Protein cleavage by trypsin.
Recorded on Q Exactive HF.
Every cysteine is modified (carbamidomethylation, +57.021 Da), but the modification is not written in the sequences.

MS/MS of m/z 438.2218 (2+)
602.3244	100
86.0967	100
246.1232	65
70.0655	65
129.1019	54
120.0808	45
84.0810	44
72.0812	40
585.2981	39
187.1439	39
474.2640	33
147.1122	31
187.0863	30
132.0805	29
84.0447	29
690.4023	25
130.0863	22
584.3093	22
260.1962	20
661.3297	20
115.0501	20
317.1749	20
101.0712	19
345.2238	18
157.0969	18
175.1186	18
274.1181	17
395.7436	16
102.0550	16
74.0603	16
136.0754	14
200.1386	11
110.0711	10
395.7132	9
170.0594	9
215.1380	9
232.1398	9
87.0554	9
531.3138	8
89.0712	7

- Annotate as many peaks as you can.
  - y1 +R, 175.1186
- y2 +G, 232.1398
- y3 +I, 345.2238
- y4 +E, 474.2640
- y5 +Q, 602.3244
- b2 +SW, 274.1181
- y5-H2O, 584.3093
- y5-NH3, 585.2981
- a2, 246.1232
- immonium E-H2O, 84.0447
- immonium L/I, 86.0967
- immonium Q, 101.0712
- immonium E, 102.0550

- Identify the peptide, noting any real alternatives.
  SWQEIGR
Certainty: near certain

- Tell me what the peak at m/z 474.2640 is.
  The ion y4 gives the peak at m/z 474.2640; it corresponds to the last 4 residues (EIGR), charge 1+.

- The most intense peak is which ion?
  The peak at m/z 602.3244 comes from y5, that is, the last 5 residues (QEIGR), charge 1+.

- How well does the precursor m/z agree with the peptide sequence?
  theoretical_mz=438.2221; error=-0.8 ppm.

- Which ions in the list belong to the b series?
  b2.